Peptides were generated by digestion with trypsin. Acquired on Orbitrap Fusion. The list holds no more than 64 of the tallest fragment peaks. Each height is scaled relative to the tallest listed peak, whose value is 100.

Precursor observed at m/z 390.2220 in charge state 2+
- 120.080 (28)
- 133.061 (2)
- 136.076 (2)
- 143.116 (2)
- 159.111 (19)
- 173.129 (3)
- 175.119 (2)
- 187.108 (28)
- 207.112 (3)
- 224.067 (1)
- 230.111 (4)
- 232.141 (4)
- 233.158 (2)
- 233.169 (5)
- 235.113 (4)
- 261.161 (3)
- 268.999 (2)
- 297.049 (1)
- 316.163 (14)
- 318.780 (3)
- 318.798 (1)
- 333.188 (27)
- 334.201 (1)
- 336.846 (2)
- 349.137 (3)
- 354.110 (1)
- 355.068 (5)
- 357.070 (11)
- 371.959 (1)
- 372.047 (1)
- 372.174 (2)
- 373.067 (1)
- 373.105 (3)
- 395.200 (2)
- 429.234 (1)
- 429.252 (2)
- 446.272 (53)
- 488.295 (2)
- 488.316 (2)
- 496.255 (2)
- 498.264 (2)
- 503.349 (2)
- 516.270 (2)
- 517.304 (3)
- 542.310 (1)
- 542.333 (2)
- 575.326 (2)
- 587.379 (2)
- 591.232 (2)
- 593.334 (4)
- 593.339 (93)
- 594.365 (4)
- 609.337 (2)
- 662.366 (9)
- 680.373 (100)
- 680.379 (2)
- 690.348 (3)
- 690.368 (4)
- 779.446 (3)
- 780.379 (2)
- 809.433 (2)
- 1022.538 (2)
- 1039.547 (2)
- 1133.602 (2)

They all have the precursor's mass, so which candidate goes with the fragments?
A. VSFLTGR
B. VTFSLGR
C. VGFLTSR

Option A, VSFLTGR. Matching the b and y ions to the spectrum gives 7 for A, 3 for B and 2 for C.

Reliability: 99%
Assigned peaks:
* 120.080 = imm(F)
* 159.111 = a(2)
* 175.119 = y(1)
* 187.108 = b(2)
* 232.141 = y(2)
* 261.161 = internal FL
* 316.163 = b(3)-H2O
* 333.188 = y(3)
* 429.252 = b(4)-H2O
* 446.272 = y(4)
* 575.326 = y(5)-H2O
* 593.339 = y(5)
* 662.366 = y(6)-H2O
* 680.373 = y(6)
* 779.446 = precursor